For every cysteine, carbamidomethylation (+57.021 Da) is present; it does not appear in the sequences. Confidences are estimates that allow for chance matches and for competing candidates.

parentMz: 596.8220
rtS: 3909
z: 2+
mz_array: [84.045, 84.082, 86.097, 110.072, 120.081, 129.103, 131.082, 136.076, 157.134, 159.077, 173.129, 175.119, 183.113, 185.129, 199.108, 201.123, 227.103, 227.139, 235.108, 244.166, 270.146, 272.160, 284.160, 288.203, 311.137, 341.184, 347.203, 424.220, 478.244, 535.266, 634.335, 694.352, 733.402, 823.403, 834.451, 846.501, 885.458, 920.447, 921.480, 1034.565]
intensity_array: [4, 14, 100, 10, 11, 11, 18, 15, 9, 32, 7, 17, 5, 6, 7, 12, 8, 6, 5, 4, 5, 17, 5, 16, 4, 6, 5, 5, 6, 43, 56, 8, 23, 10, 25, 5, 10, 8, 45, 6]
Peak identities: {"86.097": "imm L/I", "131.082": "a2", "157.134": "int. AL-CO", "159.077": "b2", "173.129": "int. LS-CO", "175.119": "y1", "183.113": "int. LS-H2O", "185.129": "int. AL", "201.123": "int. LS", "244.166": "a3", "272.160": "b3", "341.184": "b4-H2O", "347.203": "y3", "478.244": "y4", "535.266": "y5", "634.335": "y6", "733.402": "y7", "834.451": "y8", "921.480": "y9", "1034.565": "y10"}
Rank 1: SALSTVVGMATR (very strong, 99%)
Matched intensity: 73%; Bond coverage: 9 of 11; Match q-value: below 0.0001; Neutral mass: 1191.629 Da; Order not shown by the fragments: S1-A2, A10-T11

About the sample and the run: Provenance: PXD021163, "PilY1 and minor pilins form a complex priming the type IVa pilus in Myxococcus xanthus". Sample organism: Myxococcus xanthus DK 1622. Recorded for this sample: strain: DK1622 derivative. The protease used was trypsin. The mass spectrometer used for acquisition was Q Exactive.